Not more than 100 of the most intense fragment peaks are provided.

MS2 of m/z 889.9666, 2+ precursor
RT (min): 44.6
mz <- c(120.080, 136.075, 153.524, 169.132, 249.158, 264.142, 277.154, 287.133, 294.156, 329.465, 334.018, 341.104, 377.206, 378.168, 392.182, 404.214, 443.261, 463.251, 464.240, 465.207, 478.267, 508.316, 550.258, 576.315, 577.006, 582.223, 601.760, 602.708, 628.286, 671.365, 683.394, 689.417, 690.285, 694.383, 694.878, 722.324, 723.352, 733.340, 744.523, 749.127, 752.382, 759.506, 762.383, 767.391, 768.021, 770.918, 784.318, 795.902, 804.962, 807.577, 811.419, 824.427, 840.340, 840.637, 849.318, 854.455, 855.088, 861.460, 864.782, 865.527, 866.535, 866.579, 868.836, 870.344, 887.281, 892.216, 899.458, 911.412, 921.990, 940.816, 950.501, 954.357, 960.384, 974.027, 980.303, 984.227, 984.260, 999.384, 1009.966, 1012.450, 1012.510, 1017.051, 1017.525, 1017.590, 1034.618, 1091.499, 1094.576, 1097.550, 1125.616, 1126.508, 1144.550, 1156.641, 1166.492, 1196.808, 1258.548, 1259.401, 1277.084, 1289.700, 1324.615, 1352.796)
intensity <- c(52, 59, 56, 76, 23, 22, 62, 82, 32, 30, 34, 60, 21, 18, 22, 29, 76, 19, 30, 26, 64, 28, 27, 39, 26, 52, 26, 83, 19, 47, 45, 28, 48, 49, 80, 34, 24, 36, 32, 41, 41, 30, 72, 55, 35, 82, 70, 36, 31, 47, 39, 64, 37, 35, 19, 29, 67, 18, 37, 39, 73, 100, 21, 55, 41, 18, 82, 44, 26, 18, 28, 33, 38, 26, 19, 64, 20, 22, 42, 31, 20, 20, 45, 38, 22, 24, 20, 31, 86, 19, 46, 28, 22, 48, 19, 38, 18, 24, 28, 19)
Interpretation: YLDVYLIHWPQGFK 98%
Modified residues: none
Elemental formula: C89H123N19O20
Precursor mass error: -0.3 ppm
Matched intensity: 16%
Bond coverage: 7 of 13
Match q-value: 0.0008
Neutral mass: 1777.919 Da
Termini: one end was not made by the enzyme
Order not fixed by the main ion series: Y1-L2, V4-Y5, P10-K14
Annotated peaks:
ion	m/z
y5	576.315
y6	762.383
y7	899.458
y9	1125.616
y11++	694.383
b2	277.154
b3	392.182
b6	767.391
b8	1017.525
a2	249.158
immonium F	120.080
immonium Y	136.075

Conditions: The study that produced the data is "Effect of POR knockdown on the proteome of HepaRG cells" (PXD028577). This sample is of Homo sapiens origin. Sample conditions: strain: HepaRG; material: differentiated HepaRG cells; genotype: vector control. The peptides come from proteins digested with trypsin. Mass spectrometer: 6550 iFunnel Q-TOF LC/MS.